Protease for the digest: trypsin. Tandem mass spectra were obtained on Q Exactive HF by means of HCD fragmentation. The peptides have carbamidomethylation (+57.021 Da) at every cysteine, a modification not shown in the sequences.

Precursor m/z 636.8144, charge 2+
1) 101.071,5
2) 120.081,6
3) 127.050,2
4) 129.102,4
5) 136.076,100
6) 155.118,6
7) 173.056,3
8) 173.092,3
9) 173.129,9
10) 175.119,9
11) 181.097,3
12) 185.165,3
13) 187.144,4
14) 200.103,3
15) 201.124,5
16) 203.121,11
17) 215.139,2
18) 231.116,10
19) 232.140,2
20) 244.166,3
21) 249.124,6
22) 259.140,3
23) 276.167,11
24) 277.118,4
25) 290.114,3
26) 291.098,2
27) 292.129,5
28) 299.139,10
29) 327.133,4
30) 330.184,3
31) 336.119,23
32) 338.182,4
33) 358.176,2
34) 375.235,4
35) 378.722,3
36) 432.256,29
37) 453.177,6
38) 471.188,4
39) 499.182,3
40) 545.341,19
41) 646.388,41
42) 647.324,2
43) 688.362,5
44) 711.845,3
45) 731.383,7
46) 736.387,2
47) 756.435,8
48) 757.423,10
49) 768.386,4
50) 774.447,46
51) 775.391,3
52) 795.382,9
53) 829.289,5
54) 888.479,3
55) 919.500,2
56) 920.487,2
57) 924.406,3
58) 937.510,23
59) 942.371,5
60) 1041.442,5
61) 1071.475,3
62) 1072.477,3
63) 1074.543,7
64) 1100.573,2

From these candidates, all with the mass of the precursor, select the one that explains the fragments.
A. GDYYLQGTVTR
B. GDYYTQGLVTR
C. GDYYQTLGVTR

(C)

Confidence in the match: very strong, 99%
Peak identities: 101.07 = immonium Q | 136.08 = immonium Y | 173.06 = b2 | 173.13 = internal-VT-CO | 175.12 = y1 | 187.14 = internal-TL-CO | 201.12 = internal-VT | 215.14 = internal-TL | 259.14 = y2-NH3 | 276.17 = y2 | 292.13 = internal-YQ | 299.14 = internal-YY-CO | 327.13 = internal-YY | 336.12 = b3 | 375.24 = y3 | 378.72 = y7-H2O²⁺ | 432.26 = y4 | 471.19 = a4 | 499.18 = b4 | 545.34 = y5 | 646.39 = y6 | 756.44 = y7-H2O | 757.42 = y7-NH3 | 774.45 = y7 | 919.50 = y8-H2O | 920.49 = y8-NH3 | 937.51 = y8 | 1100.57 = y9